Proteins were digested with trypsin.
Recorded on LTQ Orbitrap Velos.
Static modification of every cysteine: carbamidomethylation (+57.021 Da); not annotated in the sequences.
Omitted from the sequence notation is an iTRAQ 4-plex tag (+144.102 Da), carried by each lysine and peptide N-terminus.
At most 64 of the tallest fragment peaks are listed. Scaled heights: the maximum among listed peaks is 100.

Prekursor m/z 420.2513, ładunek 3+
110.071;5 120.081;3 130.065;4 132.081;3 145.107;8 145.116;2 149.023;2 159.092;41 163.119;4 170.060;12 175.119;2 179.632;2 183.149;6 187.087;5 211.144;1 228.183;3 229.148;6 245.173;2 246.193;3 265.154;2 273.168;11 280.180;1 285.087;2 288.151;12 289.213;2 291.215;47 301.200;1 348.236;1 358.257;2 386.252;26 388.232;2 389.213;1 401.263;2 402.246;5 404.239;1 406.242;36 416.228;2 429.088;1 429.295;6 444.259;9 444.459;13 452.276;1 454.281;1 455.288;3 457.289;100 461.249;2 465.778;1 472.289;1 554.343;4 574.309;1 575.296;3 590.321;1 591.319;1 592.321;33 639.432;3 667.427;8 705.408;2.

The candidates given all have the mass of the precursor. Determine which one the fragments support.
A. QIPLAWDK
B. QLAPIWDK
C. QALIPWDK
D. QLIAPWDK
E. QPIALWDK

The answer is QLAPIWDK, option B.

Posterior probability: 99%
Peak labels: y1 (291.215), y2 (406.242), y3 (592.321), y4 (705.408), b1 (273.168), b2 (386.252), b3 (457.289), b4 (554.343), b5 (667.427), y2-H2O (388.232), y2-NH3 (389.213), y3-H2O (574.309), y3-NH3 (575.296), y3-NH3++ (288.151), a1 (245.173), a2 (358.257), a3 (429.295), a5 (639.432), internal PI-CO (183.149), internal PI (211.144), immonium W (159.092)